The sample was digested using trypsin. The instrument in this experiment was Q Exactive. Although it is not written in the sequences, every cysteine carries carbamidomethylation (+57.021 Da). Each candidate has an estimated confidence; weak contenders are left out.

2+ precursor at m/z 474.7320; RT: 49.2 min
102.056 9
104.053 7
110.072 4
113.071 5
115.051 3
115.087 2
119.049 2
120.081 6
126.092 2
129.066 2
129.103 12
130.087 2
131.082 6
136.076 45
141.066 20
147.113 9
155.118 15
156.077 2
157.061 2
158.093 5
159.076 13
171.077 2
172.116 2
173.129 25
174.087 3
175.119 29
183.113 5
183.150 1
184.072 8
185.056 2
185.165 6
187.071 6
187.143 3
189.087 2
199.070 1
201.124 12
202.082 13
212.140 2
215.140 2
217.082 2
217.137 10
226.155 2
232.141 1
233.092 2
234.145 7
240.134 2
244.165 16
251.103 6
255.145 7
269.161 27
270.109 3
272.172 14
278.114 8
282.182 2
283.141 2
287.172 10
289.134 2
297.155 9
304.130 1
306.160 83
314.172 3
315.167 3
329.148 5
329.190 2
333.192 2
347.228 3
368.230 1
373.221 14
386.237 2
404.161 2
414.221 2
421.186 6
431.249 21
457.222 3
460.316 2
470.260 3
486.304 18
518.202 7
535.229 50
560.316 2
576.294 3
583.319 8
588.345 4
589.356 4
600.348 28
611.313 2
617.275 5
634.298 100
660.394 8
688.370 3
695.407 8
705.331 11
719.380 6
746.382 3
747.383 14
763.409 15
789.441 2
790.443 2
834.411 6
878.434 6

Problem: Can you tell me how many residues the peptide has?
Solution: 9 residues.

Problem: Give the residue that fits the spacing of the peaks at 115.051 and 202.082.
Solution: The spacing of 87.031 matches serine (S), whose residue mass is 87.032.

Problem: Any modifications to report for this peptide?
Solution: No modification to report.

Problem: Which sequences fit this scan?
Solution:
1. GGSIVNDMR	firm

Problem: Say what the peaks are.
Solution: {"634.298": "y5", "306.160": "y2", "535.229": "y4", "175.119": "y1", "747.383": "y6", "202.082": "b3", "287.172": "a4", "297.155": "b4-H2O", "184.072": "b3-H2O", "104.053": "imm M", "518.202": "y4-NH3", "421.186": "y3", "834.411": "y7", "617.275": "y5-NH3", "158.093": "y1-NH3", "329.148": "internal VND", "174.087": "a3", "115.051": "b2", "315.167": "b4", "289.134": "y2-NH3", "404.161": "y3-NH3"}

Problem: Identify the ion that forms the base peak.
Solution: The identity of the m/z 634.298 peak is y5: the last 5 residues (VNDMR), charge 1+.

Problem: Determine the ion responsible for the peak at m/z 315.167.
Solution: The peak at m/z 315.167 comes from b4, that is, the first 4 residues (GGSI), charge 1+.

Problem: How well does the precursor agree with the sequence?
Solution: Theory gives m/z 474.7320; the error is then 0.0 ppm.